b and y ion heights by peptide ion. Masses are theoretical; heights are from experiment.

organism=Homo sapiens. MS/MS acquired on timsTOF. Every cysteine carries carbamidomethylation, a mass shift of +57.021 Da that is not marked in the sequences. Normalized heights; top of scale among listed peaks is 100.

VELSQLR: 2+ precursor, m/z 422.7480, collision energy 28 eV
288.203 ... 66 "y2"
416.262 ... 36 "y3"
503.294 ... 67 "y4"
616.378 ... 100 "y5"
745.420 ... 94 "y6"

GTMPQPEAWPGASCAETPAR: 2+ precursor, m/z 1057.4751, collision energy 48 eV
515.228 ... 33 "b5"
741.324 ... 57 "b7"
812.361 ... 98 "b8"
998.440 ... 34 "b9"
1116.510 ... 83 "y11"
1302.590 ... 36 "y12"
1373.627 ... 100 "y13"
1599.722 ... 19 "y15"

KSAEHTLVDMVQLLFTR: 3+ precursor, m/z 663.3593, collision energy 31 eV
384.206 ... 6 "b7(2+)"
423.235 ... 46 "y3"
491.254 ... 39 "b9(2+)"
504.289 ... 39 "y8(2+)"
536.319 ... 70 "y4"
553.273 ... 32 "b5"
556.774 ... 56 "b10(2+)"
649.403 ... 48 "y5"
654.321 ... 43 "b6"
670.337 ... 73 "b12(2+)"
726.879 ... 100 "b13(2+)"
767.405 ... 6 "b7"
777.462 ... 58 "y6"
783.421 ... 68 "b14(2+)"
876.530 ... 21 "y7"
981.500 ... 39 "b9"
1112.541 ... 25 "b10"

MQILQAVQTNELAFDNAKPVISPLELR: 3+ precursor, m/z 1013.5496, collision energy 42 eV
260.106 ... 36 "b2"
373.190 ... 66 "b3"
414.253 ... 39 "y7(2+)"
486.274 ... 46 "b4"
512.313 ... 50 "y9(2+)"
614.333 ... 37 "b5"
627.382 ... 28 "y5"
668.901 ... 100 "y12(2+)"
685.370 ... 74 "b6"
714.414 ... 35 "y6"
726.414 ... 16 "y13(2+)"
784.439 ... 30 "b7"
827.499 ... 28 "y7"
835.467 ... 44 "y15(2+)"
912.497 ... 25 "b8"
1008.515 ... 34 "b18(2+)"
1013.545 ... 76 "b9"
1013.552 ... 73 "y18(2+)"
1023.620 ... 13 "y9"
1064.076 ... 53 "y19(2+)"
1128.105 ... 54 "y20(2+)"
1177.639 ... 46 "y21(2+)"
1213.158 ... 50 "y22(2+)"
1277.187 ... 59 "y23(2+)"
1333.729 ... 67 "y24(2+)"
1369.714 ... 51 "b12"
1390.271 ... 40 "y25(2+)"

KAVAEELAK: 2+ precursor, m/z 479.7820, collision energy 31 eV
299.208 ... 20 "b3"
331.234 ... 24 "y3"
370.245 ... 30 "b4"
460.277 ... 27 "y4"
499.287 ... 18 "b5"
589.319 ... 29 "y5"
628.330 ... 20 "b6"
660.356 ... 100 "y6"
741.414 ... 33 "b7"
759.425 ... 55 "y7"
812.451 ... 23 "b8"
830.462 ... 43 "y8"

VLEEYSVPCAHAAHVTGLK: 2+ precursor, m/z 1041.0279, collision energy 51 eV
418.266 ... 53 "y4"
471.245 ... 68 "b4"
517.334 ... 37 "y5"
634.308 ... 58 "b5"
654.393 ... 46 "y6"
721.340 ... 48 "b6"
725.430 ... 100 "y7"
796.468 ... 25 "y8"
820.409 ... 38 "b7"
933.526 ... 73 "y9"
1261.647 ... 73 "y12"
1285.588 ... 45 "b11"
1610.811 ... 34 "y15"

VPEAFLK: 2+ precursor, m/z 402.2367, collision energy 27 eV
260.197 ... 70 "y2"
407.265 ... 56 "y3"
478.302 ... 54 "y4"
607.345 ... 100 "y5"
704.398 ... 57 "y6"

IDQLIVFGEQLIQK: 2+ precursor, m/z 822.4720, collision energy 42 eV
357.177 ... 11 "b3"
470.261 ... 66 "b4"
583.345 ... 100 "b5"
758.441 ... 60 "y6"
815.462 ... 25 "y7"
962.531 ... 61 "y8"
1061.599 ... 39 "y9"
1174.683 ... 79 "y10"

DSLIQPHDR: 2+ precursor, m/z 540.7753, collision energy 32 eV
290.146 ... 13 "y2"
316.150 ... 18 "b3"
429.234 ... 16 "b4"
524.258 ... 100 "y4"
652.316 ... 31 "y5"
765.400 ... 17 "y6"
878.484 ... 6 "y7"

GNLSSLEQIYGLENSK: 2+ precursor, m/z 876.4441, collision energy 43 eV
285.156 ... 100 "b3"
348.188 ... 71 "y3"
372.188 ... 41 "b4"
477.230 ... 45 "y4"
590.314 ... 19 "y5"
647.336 ... 80 "y6"
701.346 ... 50 "b7"
810.399 ... 45 "y7"
829.405 ... 50 "b8"
923.483 ... 20 "y8"
1180.584 ... 9 "y10"
1293.668 ... 22 "y11"
1380.701 ... 23 "y12"

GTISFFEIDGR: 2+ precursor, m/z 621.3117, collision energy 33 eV
232.140 ... 84 "y2"
347.167 ... 80 "y3"
460.251 ... 94 "y4"
506.261 ... 78 "b5"
589.294 ... 96 "y5"
736.362 ... 100 "y6"
883.431 ... 88 "y7"
970.463 ... 67 "y8"
1083.547 ... 70 "y9"

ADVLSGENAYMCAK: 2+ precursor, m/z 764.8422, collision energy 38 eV
286.140 ... 75 "b3"
378.181 ... 100 "y3"
486.256 ... 63 "b5"
509.221 ... 95 "y4"
672.284 ... 64 "y5"
743.321 ... 44 "y6"
857.364 ... 67 "y7"
857.400 ... 83 "b9"
986.407 ... 50 "y8"
1043.428 ... 59 "y9"
1130.460 ... 40 "y10"
1243.545 ... 27 "y11"